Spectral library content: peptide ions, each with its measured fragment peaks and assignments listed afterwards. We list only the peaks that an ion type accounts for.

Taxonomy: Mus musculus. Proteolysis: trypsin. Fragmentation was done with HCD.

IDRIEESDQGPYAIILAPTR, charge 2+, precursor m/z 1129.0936
175.118	8	y1
229.118	7	b2
356.192	23	y3-NH3
368.194	14	b3-NH3
373.219	27	y3
385.220	12	b3
444.257	12	y4
557.337	8	y5
702.328	6	b12++
737.844	14	b13++
756.389	10	b6
958.447	100	b8
1015.037	80	y18++
1120.095	10	precursor-H2O++
1120.585	42	precursor-NH3++
1171.678	9	y11
1172.686	9	y11 M+1
1282.716	10	y12-NH3
1299.733	78	y12
1474.676	10	b13
1501.804	11	y14
1630.845	13	y15
1813.930	7	b16
1872.965	9	y17
Probability correct: 0.99

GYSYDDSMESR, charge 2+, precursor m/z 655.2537
136.076	56	immonium Y
175.119	9	y1
193.097	100	a2
221.092	38	b2
223.107	38	YS-CO internal
251.102	11	YS internal
262.150	17	y2
279.097	3	YD internal
290.113	11	b3-H2O
308.124	17	b3
348.120	2	SME internal
366.128	6	SYD internal
391.193	9	y3
481.155	2	SYDD internal
501.693	2	y8++
522.234	8	y4
536.206	3	y9-H2O++
609.266	33	y5
646.248	5	precursor-H2O++
724.292	37	y6
821.306	5	y7-H2O
839.319	77	y7
1002.382	40	y8
1071.405	4	y9-H2O
1089.413	71	y9
Probability correct: 0.99